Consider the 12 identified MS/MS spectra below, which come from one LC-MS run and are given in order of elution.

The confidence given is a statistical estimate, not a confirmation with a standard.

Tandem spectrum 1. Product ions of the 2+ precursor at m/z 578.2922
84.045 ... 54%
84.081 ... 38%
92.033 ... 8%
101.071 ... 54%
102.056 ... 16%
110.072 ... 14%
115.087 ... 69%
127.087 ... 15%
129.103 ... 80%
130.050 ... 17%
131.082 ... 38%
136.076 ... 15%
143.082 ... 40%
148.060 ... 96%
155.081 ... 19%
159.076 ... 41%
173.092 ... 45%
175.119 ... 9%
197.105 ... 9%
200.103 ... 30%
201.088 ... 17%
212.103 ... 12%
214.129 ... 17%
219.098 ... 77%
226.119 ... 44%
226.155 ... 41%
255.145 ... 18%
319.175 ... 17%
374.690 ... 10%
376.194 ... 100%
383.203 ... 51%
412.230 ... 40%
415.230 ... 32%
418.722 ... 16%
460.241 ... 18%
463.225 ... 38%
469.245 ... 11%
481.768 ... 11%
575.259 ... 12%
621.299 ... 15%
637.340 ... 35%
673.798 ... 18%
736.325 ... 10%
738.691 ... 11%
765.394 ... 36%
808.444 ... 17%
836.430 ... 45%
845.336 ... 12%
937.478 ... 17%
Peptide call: GRPTPQQATAE
Estimated probability: 0.99
Share of listed intensity explained: 46%; Precursor neutral mass: 1154.570 Da
Peak assignments: 148.060 (y1 +E), 219.098 (y2 +A), 214.129 (b2 +GR), 412.230 (b4 +PT), 255.145 (b5^2+ +P), 637.340 (b6 +Q), 319.175 (b6^2+), 765.394 (b7 +Q), 383.203 (b7^2+), 836.430 (b8 +A), 418.722 (b8^2+), 937.478 (b9 +T), 469.245 (b9^2+), 130.050 (y1-H2O), 201.088 (y2-H2O), 197.105 (b2-NH3), 374.690 (b7-NH3^2+), 460.241 (b9-H2O^2+), 808.444 (a8), 84.045 (imm. E-H2O), 101.071 (imm. Q), 102.056 (imm. E)

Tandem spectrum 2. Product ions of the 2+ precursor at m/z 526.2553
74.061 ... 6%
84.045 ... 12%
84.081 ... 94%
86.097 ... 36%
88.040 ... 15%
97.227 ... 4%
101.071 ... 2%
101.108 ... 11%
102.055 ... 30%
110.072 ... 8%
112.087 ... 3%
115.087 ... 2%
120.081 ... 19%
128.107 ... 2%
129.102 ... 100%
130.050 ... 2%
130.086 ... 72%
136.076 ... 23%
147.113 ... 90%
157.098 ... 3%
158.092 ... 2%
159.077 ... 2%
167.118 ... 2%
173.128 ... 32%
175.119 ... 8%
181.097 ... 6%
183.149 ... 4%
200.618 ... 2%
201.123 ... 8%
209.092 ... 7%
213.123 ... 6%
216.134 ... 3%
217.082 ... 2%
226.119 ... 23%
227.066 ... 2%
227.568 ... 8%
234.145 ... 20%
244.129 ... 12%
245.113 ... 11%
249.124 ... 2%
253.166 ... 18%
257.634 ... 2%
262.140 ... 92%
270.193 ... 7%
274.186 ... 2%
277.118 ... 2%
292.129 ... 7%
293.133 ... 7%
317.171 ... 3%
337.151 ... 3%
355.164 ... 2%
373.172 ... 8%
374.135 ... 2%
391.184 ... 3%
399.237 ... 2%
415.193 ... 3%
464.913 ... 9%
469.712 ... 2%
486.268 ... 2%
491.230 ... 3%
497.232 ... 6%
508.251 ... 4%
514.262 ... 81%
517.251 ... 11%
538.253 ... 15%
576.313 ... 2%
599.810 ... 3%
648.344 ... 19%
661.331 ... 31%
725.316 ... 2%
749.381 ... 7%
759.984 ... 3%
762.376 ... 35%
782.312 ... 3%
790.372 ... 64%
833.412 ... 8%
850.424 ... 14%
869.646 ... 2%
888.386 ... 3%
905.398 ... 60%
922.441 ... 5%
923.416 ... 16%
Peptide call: IREDFEDK
Estimated probability: 0.99
Share of listed intensity explained: 75%; Precursor neutral mass: 1050.496 Da
Peak assignments: 147.113 (y1 +K), 262.140 (y2 +D), 391.184 (y3 +E), 538.253 (y4 +F), 782.312 (y6 +ED), 469.712 (y7^2+ +R), 270.193 (b2 +IR), 399.237 (b3 +E), 514.262 (b4 +D), 257.634 (b4^2+), 661.331 (b5 +F), 790.372 (b6 +E), 905.398 (b7 +D), 129.102 (y1-H2O), 130.086 (y1-NH3), 244.129 (y2-H2O), 245.113 (y2-NH3), 373.172 (y3-H2O), 253.166 (b2-NH3), 497.232 (b4-NH3), 249.124 (b4-NH3^2+), 888.386 (b7-NH3), 486.268 (a4), 762.376 (a6), 517.251 (p-H2O^2+), 277.118 (int FE), 84.045 (imm. E-H2O), 84.081 (imm. K-NH3), 86.097 (imm. L/I), 88.040 (imm. D), 101.108 (imm. K), 102.055 (imm. E), 112.087 (imm. R-NH3), 120.081 (imm. F)

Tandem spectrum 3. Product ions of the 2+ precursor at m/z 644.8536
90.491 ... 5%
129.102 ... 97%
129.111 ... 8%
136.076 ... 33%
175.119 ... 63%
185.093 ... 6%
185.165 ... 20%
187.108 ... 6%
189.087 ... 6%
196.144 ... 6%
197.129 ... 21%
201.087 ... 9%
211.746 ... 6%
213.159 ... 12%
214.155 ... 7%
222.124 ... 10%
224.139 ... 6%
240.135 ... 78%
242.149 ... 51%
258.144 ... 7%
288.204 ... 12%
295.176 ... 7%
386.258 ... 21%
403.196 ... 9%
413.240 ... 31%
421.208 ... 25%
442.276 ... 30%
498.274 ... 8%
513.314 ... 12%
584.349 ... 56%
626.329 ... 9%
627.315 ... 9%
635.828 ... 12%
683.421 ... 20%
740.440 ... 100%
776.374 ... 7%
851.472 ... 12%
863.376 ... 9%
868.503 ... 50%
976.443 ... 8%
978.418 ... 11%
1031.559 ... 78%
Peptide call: EKYQGVAAPVAR
Estimated probability: 0.99
Share of listed intensity explained: 65%; Precursor neutral mass: 1287.693 Da
Peak assignments: 175.119 (y1 +R), 442.276 (y4 +PVA), 513.314 (y5 +A), 584.349 (y6 +A), 683.421 (y7 +V), 740.440 (y8 +G), 868.503 (y9 +Q), 1031.559 (y10 +Y), 258.144 (b2 +EK), 421.208 (b3 +Y), 851.472 (y9-NH3), 240.135 (b2-H2O), 403.196 (b3-H2O), 197.129 (int PV), 242.149 (int VAA), 136.076 (imm. Y)

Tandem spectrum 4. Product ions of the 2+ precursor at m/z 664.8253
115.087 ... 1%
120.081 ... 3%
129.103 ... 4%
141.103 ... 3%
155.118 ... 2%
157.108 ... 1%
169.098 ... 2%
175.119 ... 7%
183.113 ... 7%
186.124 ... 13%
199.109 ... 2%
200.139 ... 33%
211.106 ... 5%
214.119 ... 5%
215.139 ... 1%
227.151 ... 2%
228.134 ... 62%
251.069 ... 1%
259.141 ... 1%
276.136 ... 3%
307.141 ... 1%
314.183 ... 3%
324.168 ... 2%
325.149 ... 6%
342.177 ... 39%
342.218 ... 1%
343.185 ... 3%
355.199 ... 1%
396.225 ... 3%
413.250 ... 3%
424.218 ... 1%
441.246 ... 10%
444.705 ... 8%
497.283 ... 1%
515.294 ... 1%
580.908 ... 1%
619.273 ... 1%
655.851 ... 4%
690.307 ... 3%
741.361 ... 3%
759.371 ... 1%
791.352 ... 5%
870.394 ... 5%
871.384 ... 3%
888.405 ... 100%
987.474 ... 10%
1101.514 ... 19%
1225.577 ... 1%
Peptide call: NLNVPTAARDEE
Estimated probability: 0.99
Share of listed intensity explained: 85%; Precursor neutral mass: 1327.636 Da
Peak assignments: 619.273 (y5), 690.307 (y6 +A), 791.352 (y7 +T), 888.405 (y8 +P), 444.705 (y8^2+), 987.474 (y9 +V), 1101.514 (y10 +N), 228.134 (b2 +NL), 342.177 (b3 +N), 441.246 (b4 +V), 870.394 (y8-H2O), 871.384 (y8-NH3), 211.106 (b2-NH3), 324.168 (b3-H2O), 325.149 (b3-NH3), 424.218 (b4-NH3), 200.139 (a2), 314.183 (a3), 413.250 (a4), 186.124 (int NV-CO), 199.109 (int PT), 214.119 (int NV), 497.283 (int PTAAR)

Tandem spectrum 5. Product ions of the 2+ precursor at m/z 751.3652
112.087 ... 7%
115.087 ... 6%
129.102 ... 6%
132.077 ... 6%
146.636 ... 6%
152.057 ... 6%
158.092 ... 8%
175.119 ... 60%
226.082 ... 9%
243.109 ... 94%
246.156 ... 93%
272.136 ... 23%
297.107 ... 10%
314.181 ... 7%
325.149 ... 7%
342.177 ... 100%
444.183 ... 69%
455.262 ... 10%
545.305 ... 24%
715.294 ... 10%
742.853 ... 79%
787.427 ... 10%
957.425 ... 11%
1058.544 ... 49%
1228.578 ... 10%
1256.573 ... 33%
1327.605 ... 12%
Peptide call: RDGDAAELEAVEAR
Estimated probability: 0.90
Share of listed intensity explained: 65%; Precursor neutral mass: 1500.716 Da
Peak assignments: 175.119 (y1 +R), 246.156 (y2 +A), 545.305 (y5 +AVE), 787.427 (y7 +LE), 1058.544 (y10 +AAE), 272.136 (b2 +RD), 444.183 (b4 +GD), 715.294 (b7 +AAE), 957.425 (b9 +LE), 1256.573 (b12 +AVE), 1327.605 (b13 +A), 158.092 (y1-NH3), 1228.578 (a12), 742.853 (p-NH3^2+), 112.087 (imm. R-NH3)

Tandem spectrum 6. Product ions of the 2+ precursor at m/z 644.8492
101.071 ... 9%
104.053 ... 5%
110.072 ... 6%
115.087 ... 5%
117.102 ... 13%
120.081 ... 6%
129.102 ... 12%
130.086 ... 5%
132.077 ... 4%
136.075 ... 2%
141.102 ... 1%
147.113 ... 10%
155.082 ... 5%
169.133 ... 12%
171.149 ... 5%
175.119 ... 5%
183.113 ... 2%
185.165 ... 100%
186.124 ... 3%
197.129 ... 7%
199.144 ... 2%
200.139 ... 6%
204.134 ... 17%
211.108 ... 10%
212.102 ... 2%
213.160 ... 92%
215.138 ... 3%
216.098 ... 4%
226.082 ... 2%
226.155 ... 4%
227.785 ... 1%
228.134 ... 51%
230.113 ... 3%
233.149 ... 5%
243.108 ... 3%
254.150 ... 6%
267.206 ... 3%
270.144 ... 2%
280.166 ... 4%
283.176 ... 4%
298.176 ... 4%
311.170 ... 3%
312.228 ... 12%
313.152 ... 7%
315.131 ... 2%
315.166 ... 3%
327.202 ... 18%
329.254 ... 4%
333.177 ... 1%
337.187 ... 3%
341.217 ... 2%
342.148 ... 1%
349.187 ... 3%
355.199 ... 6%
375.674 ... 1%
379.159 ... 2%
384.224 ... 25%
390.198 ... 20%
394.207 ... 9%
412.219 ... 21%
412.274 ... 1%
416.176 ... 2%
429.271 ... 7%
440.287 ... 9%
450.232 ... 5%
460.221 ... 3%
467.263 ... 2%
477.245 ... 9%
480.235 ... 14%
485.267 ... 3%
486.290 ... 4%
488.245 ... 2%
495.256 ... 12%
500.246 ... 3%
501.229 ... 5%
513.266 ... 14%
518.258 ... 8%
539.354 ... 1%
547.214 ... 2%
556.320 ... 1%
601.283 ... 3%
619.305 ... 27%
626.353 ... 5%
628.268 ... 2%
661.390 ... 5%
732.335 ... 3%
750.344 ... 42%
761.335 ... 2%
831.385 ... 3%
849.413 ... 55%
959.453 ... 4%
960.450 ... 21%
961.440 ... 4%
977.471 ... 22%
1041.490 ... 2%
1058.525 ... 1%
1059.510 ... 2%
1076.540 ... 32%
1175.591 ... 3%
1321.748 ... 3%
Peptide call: LVVQVMTQGEGK
Estimated probability: 0.99
Share of listed intensity explained: 68%; Precursor neutral mass: 1287.684 Da
Peak assignments: 147.113 (y1 +K), 204.134 (y2 +G), 333.177 (y3 +E), 390.198 (y4 +G), 518.258 (y5 +Q), 619.305 (y6 +T), 750.344 (y7 +M), 375.674 (y7^2+), 849.413 (y8 +V), 977.471 (y9 +Q), 1076.540 (y10 +V), 213.160 (b2 +LV), 312.228 (b3 +V), 440.287 (b4 +Q), 539.354 (b5 +V), 129.102 (y1-H2O), 130.086 (y1-NH3), 186.124 (y2-H2O), 315.166 (y3-H2O), 500.246 (y5-H2O), 501.229 (y5-NH3), 732.335 (y7-H2O), 959.453 (y9-H2O), 960.450 (y9-NH3), 480.235 (y9-H2O^2+), 1058.525 (y10-H2O), 1059.510 (y10-NH3), 185.165 (a2), 171.149 (int VV-CO), 199.144 (int VV), 200.139 (int VQ-CO), 212.102 (int TQ-H2O), 228.134 (int VQ), 230.113 (int TQ), 315.131 (int QGE), 327.202 (int VVQ), 416.176 (int TQGE), 460.221 (int QVMT), 101.071 (imm. Q), 104.053 (imm. M)

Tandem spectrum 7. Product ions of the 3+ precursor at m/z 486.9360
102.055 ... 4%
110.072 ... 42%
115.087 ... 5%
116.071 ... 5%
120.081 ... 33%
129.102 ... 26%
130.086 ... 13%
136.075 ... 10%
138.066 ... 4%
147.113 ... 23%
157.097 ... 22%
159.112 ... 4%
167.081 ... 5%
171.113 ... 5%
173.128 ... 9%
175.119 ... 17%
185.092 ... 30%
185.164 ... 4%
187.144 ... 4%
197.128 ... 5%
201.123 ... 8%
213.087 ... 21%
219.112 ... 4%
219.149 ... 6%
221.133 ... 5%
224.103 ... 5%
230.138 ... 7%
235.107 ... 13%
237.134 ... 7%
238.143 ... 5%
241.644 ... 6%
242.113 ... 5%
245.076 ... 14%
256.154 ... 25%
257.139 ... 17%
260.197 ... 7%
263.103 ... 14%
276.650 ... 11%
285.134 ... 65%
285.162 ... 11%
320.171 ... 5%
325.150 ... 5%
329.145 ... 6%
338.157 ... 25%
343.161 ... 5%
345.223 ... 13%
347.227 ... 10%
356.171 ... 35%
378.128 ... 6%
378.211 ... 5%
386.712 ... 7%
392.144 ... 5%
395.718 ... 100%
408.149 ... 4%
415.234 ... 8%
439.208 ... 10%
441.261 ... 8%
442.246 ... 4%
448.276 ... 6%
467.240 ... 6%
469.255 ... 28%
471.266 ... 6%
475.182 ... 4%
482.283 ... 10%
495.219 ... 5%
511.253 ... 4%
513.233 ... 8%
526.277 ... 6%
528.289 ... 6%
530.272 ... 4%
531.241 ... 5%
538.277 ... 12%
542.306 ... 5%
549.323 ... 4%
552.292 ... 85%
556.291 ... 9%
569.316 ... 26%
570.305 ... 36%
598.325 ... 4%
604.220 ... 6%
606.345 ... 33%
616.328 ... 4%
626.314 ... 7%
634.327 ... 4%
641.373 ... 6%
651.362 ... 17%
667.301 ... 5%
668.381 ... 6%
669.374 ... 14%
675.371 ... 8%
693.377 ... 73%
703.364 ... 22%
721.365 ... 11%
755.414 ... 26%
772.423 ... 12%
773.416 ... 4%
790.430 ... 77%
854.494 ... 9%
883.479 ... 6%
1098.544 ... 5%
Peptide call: HFAITVPSGTTSLK
Estimated probability: 0.99
Share of listed intensity explained: 65%; Precursor neutral mass: 1457.786 Da
Peak assignments: 147.113 (y1 +K), 260.197 (y2 +L), 347.227 (y3 +S), 448.276 (y4 +T), 549.323 (y5 +T), 606.345 (y6 +G), 693.377 (y7 +S), 790.430 (y8 +P), 395.718 (y8^2+), 285.134 (b2 +HF), 356.171 (b3 +A), 469.255 (b4 +I), 570.305 (b5 +T), 669.374 (b6 +V), 129.102 (y1-H2O), 130.086 (y1-NH3), 675.371 (y7-H2O), 772.423 (y8-H2O), 386.712 (y8-H2O^2+), 338.157 (b3-H2O), 552.292 (b5-H2O), 276.650 (b5-H2O^2+), 651.362 (b6-H2O), 257.139 (a2), 441.261 (a4), 542.306 (a5), 641.373 (a6), 157.097 (int PS-CO), 167.081 (int PS-H2O), 173.128 (int TV-CO), 185.092 (int PS), 197.128 (int VP), 201.123 (int TV), 219.112 (int FA), 224.103 (int PSG-H2O), 242.113 (int PSG), 343.161 (int PSGT), 531.241 (int PSGTTS), 110.072 (imm. H), 120.081 (imm. F)

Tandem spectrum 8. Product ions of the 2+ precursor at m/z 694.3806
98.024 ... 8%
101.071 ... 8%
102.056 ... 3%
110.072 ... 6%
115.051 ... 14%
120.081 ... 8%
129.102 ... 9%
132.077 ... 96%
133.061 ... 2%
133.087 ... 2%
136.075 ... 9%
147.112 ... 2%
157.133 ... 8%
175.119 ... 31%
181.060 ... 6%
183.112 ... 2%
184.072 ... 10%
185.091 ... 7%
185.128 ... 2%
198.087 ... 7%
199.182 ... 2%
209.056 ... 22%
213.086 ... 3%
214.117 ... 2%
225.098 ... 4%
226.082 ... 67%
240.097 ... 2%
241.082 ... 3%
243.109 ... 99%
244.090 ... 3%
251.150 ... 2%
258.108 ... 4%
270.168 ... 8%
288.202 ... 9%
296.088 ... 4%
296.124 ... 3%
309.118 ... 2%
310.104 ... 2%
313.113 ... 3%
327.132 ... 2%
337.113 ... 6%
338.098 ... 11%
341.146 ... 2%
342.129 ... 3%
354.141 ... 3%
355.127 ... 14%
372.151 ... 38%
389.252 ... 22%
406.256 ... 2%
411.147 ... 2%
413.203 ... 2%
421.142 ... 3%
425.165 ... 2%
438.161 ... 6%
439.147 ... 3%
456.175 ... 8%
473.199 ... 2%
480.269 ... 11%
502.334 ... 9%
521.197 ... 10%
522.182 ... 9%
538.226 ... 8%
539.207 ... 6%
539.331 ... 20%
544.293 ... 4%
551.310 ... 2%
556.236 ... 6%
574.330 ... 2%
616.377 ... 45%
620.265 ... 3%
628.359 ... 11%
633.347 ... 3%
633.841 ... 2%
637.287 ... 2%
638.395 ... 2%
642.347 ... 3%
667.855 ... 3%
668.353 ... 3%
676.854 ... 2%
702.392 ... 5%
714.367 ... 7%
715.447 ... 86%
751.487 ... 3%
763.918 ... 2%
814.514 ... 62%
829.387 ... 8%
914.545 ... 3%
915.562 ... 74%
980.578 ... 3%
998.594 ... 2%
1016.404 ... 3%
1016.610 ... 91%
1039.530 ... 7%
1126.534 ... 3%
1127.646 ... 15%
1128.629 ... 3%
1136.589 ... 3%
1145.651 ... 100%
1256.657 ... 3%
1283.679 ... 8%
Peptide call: NQETTVVNITLR
Estimated probability: 0.99
Share of listed intensity explained: 64%; Precursor neutral mass: 1386.747 Da
Peak assignments: 175.119 (y1 +R), 288.202 (y2 +L), 389.252 (y3 +T), 502.334 (y4 +I), 616.377 (y5 +N), 715.447 (y6 +V), 814.514 (y7 +V), 915.562 (y8 +T), 1016.610 (y9 +T), 1145.651 (y10 +E), 243.109 (b2 +NQ), 372.151 (b3 +E), 473.199 (b4 +T), 998.594 (y9-H2O), 1127.646 (y10-H2O), 1128.629 (y10-NH3), 628.359 (y11-H2O^2+), 225.098 (b2-H2O), 226.082 (b2-NH3), 354.141 (b3-H2O), 355.127 (b3-NH3), 456.175 (b4-NH3), 556.236 (b5-H2O), 214.117 (int VN), 240.097 (int QE-H2O), 258.108 (int QE), 101.071 (imm. Q), 102.056 (imm. E)

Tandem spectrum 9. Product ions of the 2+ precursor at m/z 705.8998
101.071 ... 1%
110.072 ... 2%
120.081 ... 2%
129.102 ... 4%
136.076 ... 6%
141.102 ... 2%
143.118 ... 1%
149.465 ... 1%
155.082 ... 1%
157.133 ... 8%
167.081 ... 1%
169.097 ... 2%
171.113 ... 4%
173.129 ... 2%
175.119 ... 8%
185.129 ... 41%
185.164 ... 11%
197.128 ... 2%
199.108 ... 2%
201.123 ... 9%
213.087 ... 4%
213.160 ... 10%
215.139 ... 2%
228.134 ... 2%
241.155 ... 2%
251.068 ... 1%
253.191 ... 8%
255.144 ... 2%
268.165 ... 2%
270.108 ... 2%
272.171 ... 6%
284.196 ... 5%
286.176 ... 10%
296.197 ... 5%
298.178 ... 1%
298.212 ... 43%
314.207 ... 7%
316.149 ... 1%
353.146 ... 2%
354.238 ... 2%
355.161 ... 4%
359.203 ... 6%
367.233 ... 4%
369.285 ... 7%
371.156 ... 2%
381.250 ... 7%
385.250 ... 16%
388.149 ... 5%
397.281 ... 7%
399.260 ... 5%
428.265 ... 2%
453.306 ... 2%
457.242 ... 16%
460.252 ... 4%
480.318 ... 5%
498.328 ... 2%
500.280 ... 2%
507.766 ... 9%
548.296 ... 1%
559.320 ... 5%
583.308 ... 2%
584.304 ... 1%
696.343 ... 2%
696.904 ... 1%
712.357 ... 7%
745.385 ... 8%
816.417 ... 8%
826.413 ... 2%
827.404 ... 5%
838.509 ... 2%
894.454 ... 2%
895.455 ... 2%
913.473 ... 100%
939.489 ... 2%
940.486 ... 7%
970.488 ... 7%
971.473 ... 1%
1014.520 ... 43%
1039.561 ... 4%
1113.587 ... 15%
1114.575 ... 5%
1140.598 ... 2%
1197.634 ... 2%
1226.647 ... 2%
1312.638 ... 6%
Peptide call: LALVTPAGEVTPSR
Estimated probability: 0.95
Share of listed intensity explained: 70%; Precursor neutral mass: 1409.785 Da
Peak assignments: 175.119 (y1 +R), 359.203 (y3 +PS), 460.252 (y4 +T), 559.320 (y5 +V), 745.385 (y7 +GE), 816.417 (y8 +A), 913.473 (y9 +P), 457.242 (y9^2+), 1014.520 (y10 +T), 507.766 (y10^2+), 1113.587 (y11 +V), 185.129 (b2 +LA), 298.212 (b3 +L), 397.281 (b4 +V), 498.328 (b5 +T), 895.455 (y9-H2O), 548.296 (y11-H2O^2+), 480.318 (b5-H2O), 157.133 (a2), 369.285 (a4), 141.102 (int PA-CO), 169.097 (int PA), 171.113 (int TP-CO), 173.129 (int VT-CO), 185.164 (int LV-CO), 199.108 (int TP), 201.123 (int VT), 213.160 (int LV), 284.196 (int ALV), 296.197 (int LVT-H2O), 298.178 (int VTP), 314.207 (int LVT), 355.161 (int PAGE)

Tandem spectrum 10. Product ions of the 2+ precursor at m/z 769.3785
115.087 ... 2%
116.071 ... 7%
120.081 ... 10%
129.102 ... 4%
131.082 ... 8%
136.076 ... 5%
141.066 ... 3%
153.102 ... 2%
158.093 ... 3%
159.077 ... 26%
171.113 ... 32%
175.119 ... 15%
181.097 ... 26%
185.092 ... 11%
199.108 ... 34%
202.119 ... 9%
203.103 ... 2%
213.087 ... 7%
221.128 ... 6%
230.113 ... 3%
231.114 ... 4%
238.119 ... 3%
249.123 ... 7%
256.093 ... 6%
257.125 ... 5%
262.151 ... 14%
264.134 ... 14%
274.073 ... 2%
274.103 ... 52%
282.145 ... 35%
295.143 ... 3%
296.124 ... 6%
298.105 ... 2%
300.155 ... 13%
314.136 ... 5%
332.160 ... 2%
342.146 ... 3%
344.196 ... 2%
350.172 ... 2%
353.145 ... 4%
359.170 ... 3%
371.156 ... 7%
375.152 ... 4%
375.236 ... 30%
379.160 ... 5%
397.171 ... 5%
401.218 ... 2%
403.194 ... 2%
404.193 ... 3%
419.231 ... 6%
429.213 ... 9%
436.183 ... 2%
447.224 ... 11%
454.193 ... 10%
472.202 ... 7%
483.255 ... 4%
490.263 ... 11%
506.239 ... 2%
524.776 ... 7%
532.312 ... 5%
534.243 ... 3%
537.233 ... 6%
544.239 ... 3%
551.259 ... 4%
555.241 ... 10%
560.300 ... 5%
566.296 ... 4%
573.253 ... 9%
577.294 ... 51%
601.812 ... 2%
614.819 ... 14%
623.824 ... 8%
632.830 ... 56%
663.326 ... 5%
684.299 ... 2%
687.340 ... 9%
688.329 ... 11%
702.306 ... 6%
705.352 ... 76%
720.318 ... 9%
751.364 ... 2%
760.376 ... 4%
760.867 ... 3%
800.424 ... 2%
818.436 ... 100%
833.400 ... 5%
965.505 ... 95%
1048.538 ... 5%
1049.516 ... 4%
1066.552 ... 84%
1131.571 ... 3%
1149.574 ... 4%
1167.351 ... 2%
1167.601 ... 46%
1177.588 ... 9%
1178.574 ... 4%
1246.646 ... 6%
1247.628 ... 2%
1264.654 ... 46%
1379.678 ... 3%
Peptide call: TGDPTTFLQSDLSR
Estimated probability: 0.99
Share of listed intensity explained: 85%; Precursor neutral mass: 1536.742 Da
Peak assignments: 175.119 (y1 +R), 262.151 (y2 +S), 375.236 (y3 +L), 490.263 (y4 +D), 577.294 (y5 +S), 705.352 (y6 +Q), 818.436 (y7 +L), 965.505 (y8 +F), 483.255 (y8^2+), 1066.552 (y9 +T), 1167.601 (y10 +T), 1264.654 (y11 +P), 632.830 (y11^2+), 1379.678 (y12 +D), 159.077 (b2 +TG), 274.103 (b3 +D), 371.156 (b4 +P), 472.202 (b5 +T), 573.253 (b6 +T), 720.318 (b7 +F), 833.400 (b8 +L), 158.093 (y1-NH3), 687.340 (y6-H2O), 688.329 (y6-NH3), 800.424 (y7-H2O), 1048.538 (y9-H2O), 1049.516 (y9-NH3), 524.776 (y9-H2O^2+), 1246.646 (y11-H2O), 1247.628 (y11-NH3), 623.824 (y11-H2O^2+), 141.066 (b2-H2O), 256.093 (b3-H2O), 353.145 (b4-H2O), 454.193 (b5-H2O), 555.241 (b6-H2O), 702.306 (b7-H2O), 131.082 (a2), 760.376 (p-H2O^2+), 760.867 (p-NH3^2+), 171.113 (int PT-CO), 181.097 (int PT-H2O), 185.092 (int DP-CO), 199.108 (int PT), 203.103 (int TT), 213.087 (int DP), 221.128 (int TF-CO), 231.114 (int TF-H2O), 249.123 (int TF), 282.145 (int PTT-H2O), 296.124 (int DPT-H2O), 300.155 (int PTT), 314.136 (int DPT), 332.160 (int TTF-H2O), 350.172 (int TTF), 447.224 (int PTTF), 120.081 (imm. F)

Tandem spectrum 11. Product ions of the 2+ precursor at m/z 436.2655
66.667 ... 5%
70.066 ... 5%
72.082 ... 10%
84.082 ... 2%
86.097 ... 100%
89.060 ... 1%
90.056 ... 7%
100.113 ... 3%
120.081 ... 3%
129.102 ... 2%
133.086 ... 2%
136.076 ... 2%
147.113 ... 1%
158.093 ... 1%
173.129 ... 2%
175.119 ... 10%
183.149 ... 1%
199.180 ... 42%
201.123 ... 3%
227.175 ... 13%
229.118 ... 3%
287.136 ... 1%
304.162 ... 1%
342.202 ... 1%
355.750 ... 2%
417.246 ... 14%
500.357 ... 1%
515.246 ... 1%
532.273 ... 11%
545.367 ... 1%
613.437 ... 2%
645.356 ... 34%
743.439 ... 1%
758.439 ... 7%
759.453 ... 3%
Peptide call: LLLDLER
Estimated probability: 0.99
Share of listed intensity explained: 81%; Precursor neutral mass: 870.516 Da
Peak assignments: 175.119 (y1 +R), 304.162 (y2 +E), 417.246 (y3 +L), 532.273 (y4 +D), 645.356 (y5 +L), 758.439 (y6 +L), 227.175 (b2 +LL), 158.093 (y1-NH3), 287.136 (y2-NH3), 515.246 (y4-NH3), 199.180 (a2), 201.123 (int LD-CO), 229.118 (int LD), 342.202 (int LLD), 86.097 (imm. L/I)

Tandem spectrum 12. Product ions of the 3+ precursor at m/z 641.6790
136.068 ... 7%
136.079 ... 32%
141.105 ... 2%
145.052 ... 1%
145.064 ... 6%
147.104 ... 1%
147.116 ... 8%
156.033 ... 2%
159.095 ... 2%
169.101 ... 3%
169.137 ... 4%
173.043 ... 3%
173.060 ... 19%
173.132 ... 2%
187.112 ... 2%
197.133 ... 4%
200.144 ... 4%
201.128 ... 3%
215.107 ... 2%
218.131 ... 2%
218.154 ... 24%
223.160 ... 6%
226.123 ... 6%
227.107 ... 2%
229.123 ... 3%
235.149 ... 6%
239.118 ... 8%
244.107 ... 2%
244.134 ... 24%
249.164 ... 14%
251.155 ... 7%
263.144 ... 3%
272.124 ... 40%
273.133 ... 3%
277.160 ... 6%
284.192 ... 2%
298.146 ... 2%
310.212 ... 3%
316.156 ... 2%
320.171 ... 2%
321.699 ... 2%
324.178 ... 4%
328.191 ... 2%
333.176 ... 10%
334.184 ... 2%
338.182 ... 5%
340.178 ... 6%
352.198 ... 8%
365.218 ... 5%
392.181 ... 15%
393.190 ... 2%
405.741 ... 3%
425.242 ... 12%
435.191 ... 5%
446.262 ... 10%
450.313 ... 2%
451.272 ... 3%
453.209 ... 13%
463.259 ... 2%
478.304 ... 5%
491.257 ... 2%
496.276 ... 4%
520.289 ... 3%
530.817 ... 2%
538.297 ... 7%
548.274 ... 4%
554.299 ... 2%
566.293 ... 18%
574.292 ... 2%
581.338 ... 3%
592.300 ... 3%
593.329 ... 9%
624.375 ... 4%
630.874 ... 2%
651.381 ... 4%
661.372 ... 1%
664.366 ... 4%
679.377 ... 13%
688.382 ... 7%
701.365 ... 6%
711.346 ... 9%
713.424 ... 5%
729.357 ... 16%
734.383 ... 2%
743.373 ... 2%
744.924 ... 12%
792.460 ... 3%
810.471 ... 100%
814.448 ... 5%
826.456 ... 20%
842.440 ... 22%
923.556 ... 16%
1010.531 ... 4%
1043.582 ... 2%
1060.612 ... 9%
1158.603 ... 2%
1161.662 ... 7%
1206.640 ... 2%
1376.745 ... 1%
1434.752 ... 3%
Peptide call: DGVYLDVTHIPAPVLDAK
Estimated probability: 0.99
Share of listed intensity explained: 53%; Precursor neutral mass: 1922.015 Da
Peak assignments: 333.176 (y3 +DAK), 446.262 (y4 +L), 321.699 (y6^2+ +PV), 713.424 (y7 +A), 810.471 (y8 +P), 405.741 (y8^2+), 923.556 (y9 +I), 1060.612 (y10 +H), 530.817 (y10^2+), 1161.662 (y11 +T), 581.338 (y11^2+), 630.874 (y12^2+ +V), 688.382 (y13^2+ +D), 744.924 (y14^2+ +L), 826.456 (y15^2+ +Y), 272.124 (b3 +DGV), 435.191 (b4 +Y), 548.274 (b5 +L), 316.156 (y3-NH3), 624.375 (y6-H2O), 792.460 (y8-H2O), 1043.582 (y10-NH3), 679.377 (y13-H2O^2+), 244.134 (a3), 310.212 (int PVL), 320.171 (int VTH-H2O), 338.182 (int VTH), 352.198 (int THI), 365.218 (int PAPV), 392.181 (int YLD), 425.242 (int PVLD), 453.209 (int DVTH), 478.304 (int PAPVL), 496.276 (int PVLDA), 593.329 (int PAPVLD)

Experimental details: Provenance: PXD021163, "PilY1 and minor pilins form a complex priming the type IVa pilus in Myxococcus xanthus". Derived from Myxococcus xanthus DK 1622. Recorded for this sample: strain: DK1622 derivative. Digest: trypsin. The peptides were measured on Q Exactive.